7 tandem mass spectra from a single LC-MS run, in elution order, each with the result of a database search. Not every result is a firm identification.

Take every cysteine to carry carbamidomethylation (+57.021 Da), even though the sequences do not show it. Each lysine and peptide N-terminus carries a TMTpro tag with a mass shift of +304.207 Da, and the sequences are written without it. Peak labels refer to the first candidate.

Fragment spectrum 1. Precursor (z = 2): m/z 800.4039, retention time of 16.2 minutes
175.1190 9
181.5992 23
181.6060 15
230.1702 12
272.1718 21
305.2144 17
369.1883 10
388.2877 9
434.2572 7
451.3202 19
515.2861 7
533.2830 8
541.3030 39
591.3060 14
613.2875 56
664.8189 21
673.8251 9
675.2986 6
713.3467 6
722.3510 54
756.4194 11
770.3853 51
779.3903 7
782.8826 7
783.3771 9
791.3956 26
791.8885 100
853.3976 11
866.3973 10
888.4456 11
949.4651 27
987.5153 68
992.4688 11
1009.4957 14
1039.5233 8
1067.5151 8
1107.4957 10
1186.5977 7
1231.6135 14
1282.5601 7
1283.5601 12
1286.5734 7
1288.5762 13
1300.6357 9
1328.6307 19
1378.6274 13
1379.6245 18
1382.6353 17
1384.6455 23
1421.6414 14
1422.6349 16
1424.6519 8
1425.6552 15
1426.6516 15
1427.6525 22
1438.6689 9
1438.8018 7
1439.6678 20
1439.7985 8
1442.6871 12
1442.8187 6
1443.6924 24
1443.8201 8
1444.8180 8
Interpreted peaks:
y1 175.1190
y2 272.1718
y4 533.2830
y7 888.4456
y8 987.5153
b3 613.2875
b7 1067.5151
b9 1328.6307
b9(2+) 664.8189
b10(2+) 713.3467
y3-17 369.1883
y9-17 1107.4957
a7 1039.5233
a9 1300.6357
p-18(2+) 791.3956
p-17(2+) 791.8885
tag ion 305.2144
Proposed peptides:
* GNDVAFHFNPR with a sodium ion in place of a proton (+21.982 Da) (unlocalised), very likely

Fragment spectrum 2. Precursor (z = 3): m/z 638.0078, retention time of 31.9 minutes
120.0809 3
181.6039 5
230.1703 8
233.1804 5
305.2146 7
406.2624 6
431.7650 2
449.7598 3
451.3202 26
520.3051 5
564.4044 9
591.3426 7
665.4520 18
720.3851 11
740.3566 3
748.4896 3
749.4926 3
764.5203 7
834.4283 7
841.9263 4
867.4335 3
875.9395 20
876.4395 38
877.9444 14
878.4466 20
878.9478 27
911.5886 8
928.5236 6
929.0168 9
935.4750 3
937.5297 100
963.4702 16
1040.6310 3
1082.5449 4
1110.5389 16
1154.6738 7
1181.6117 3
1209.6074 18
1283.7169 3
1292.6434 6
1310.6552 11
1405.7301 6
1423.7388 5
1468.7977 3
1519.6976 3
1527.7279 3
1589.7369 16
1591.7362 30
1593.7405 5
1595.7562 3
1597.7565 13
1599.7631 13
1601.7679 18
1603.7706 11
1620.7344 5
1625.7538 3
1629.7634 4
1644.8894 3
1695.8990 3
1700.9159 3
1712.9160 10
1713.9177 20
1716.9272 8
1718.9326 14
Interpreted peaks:
y1 451.3202
y2 564.4044
y3 665.4520
y4 764.5203
y5 911.5886
b1 406.2624
b2 520.3051
b3 591.3426
b4 720.3851
b5 834.4283
imm F 120.0809
tag ion 305.2146
Proposed peptides:
* TNAENEFVTIK, carrying a potassium ion in place of a proton (+37.956 Da) at an undetermined site, very likely

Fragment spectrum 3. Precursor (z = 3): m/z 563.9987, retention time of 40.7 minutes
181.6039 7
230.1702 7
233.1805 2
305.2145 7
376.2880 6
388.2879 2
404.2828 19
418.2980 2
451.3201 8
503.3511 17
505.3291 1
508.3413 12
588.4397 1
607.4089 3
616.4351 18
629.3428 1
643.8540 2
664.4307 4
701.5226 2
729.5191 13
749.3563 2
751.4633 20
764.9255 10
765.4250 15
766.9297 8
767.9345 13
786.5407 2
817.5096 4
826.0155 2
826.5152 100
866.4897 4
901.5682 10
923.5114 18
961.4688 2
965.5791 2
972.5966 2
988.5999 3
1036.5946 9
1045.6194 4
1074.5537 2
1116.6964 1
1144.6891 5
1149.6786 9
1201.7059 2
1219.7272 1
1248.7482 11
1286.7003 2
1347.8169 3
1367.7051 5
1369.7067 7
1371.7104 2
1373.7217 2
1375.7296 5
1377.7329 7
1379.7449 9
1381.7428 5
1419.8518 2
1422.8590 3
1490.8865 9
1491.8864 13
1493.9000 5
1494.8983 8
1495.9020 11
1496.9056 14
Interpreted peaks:
y1 451.3201
y2 508.3413
y3 607.4089
y4 664.4307
y5 751.4633
y7 961.4688
y8 1074.5537
y10 1286.7003
y10(2+) 643.8540
b1 404.2828
b2 503.3511
b3 616.4351
b4 729.5191
b5 786.5407
a1 376.2880
a3 588.4397
a4 701.5226
tag ion 305.2145
Proposed peptides:
* VVLIGDSGVGK, carrying a potassium ion in place of a proton (+37.956 Da) at an undetermined site, very likely

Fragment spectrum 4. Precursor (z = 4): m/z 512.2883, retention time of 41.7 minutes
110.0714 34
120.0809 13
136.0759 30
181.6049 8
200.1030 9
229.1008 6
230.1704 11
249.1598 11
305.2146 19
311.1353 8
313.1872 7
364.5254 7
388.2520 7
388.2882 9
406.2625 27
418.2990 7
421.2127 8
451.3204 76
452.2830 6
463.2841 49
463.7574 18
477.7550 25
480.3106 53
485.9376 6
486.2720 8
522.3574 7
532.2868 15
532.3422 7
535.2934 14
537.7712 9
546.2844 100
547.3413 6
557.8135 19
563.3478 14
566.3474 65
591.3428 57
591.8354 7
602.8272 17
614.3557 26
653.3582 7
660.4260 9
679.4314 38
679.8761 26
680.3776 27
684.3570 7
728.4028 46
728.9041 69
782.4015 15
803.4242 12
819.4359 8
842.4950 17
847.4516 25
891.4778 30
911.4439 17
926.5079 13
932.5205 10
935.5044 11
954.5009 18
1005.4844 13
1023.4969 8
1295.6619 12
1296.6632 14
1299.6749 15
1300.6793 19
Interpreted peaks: no assignments
Proposed peptides: none found

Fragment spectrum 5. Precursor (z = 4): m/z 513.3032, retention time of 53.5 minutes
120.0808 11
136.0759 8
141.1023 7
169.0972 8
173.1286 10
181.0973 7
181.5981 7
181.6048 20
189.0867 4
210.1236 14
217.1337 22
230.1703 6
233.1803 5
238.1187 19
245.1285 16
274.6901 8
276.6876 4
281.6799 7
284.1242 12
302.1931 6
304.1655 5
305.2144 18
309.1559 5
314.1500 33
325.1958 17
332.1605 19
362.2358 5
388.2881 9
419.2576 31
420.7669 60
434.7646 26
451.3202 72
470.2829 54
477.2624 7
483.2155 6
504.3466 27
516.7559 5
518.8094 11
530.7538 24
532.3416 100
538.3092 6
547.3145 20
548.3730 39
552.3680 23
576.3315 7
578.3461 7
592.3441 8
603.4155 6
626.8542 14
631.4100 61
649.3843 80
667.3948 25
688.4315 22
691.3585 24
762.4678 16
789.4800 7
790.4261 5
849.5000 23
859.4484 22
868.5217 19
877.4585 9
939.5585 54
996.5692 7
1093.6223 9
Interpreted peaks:
y1 451.3202
y2 552.3680
y2(2+) 276.6876
y3 649.3843
y3(2+) 325.1958
y4 762.4678
y5 849.5000
y6 996.5692
y7 1093.6223
y7(2+) 547.3145
b1 362.2358
b2 419.2576
b3 532.3416
b4 631.4100
b5 688.4315
b6 789.4800
y7-18(2+) 538.3092
b7-18 868.5217
b8-18 939.5585
a3 504.3466
a4 603.4155
int. PA-28 141.1023
int. PA 169.0972
int. PF-28 217.1337
int. PF 245.1285
int. PFS-18 314.1500
int. PFS 332.1605
imm F 120.0808
tag ion 305.2144
Proposed peptides:
* GGLVGTPAPFSID(-18.01)TK, very likely
Matched intensity: 60%; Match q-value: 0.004

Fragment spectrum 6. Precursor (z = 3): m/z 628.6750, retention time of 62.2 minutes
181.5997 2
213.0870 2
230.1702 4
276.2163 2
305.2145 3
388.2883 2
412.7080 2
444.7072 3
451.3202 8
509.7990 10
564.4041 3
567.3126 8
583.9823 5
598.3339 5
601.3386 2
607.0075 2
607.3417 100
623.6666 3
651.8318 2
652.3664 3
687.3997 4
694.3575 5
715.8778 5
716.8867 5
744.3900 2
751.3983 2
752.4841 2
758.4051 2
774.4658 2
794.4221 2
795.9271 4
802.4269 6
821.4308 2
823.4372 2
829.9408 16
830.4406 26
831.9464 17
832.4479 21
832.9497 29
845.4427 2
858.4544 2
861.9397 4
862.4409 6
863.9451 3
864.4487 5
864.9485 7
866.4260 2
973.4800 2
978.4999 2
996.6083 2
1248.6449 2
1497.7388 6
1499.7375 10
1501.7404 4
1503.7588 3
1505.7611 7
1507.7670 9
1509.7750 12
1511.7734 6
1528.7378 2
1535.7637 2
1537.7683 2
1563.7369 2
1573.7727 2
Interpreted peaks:
y1 451.3202
y2 564.4041
y4 752.4841
y6 996.6083
y7(2+) 567.3126
y8 1248.6449
y10(2+) 716.8867
b4 751.3983
b4-64 687.3997
p-64(3+) 607.3417
tag ion 305.2145
Proposed peptides:
* M(+15.99)ALDDMISTLK + a sodium ion in place of a proton (+21.982 Da) (site open), toss-up

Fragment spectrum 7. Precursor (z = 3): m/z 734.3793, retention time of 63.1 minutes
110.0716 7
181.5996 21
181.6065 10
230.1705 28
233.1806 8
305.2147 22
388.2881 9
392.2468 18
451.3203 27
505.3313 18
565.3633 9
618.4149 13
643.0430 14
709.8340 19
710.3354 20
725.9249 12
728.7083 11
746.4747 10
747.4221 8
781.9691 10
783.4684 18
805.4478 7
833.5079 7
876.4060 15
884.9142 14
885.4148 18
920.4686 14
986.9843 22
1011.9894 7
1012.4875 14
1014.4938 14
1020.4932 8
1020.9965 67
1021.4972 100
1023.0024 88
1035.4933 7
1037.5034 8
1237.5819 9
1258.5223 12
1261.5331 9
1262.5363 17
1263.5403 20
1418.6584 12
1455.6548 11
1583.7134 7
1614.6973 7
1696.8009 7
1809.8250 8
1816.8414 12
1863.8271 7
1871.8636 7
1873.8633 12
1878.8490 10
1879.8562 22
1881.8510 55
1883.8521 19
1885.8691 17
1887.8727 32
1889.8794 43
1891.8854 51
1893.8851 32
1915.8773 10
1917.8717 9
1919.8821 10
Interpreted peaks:
y1 451.3203
y2 565.3633
y4 783.4684
y8 1237.5819
y10 1455.6548
y11 1583.7134
y12 1696.8009
b1 392.2468
b2 505.3313
b3 618.4149
b4 746.4747
b5 833.5079
b10 1418.6584
p-17(3+) 728.7083
tag ion 305.2147
Proposed peptides:
* SILQSMGMEDAFNK, carrying a sodium ion in place of a proton (+21.982 Da) at an undetermined site, very likely

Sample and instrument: In terms of species, the sample is from Mus musculus. Proteins were proteolysed with trypsin. The peptide ions were fragmented by HCD; the mass spectrometer was Orbitrap Eclipse.